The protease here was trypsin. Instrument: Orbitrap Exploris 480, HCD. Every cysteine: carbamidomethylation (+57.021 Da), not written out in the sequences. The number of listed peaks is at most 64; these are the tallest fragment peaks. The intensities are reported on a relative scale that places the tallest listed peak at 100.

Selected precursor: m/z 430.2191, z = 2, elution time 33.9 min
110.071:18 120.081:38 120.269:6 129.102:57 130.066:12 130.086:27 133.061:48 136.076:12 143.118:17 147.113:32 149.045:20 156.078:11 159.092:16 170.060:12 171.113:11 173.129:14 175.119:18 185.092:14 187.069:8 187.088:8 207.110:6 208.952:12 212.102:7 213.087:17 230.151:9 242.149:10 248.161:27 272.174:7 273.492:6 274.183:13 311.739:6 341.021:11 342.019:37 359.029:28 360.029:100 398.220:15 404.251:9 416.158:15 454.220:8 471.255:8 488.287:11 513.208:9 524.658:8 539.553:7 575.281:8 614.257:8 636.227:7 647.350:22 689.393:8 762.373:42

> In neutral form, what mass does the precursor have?
Subtract 1.00728 from the m/z and multiply the result by 2: 858.424 Da.

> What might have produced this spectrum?
  PDGWGVTK (confidence 0.99)

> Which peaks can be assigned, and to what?
129.102 y1-18
130.086 y1-17
147.113 y1
159.092 W immonium
185.092 a2
213.087 b2
230.151 y2-18
248.161 y2
404.251 y4
416.158 int DGWG
513.208 b5
647.350 y6
762.373 y7

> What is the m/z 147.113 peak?
The peak at m/z 147.113 is y1: the last residue (K), charge 1+.

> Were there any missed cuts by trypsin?
No missed cleavages.

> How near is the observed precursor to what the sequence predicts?
The theoretical value, m/z 430.2191, yields a relative error of +0.1 ppm.

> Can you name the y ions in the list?
y1, y2, y4, y6 and y7.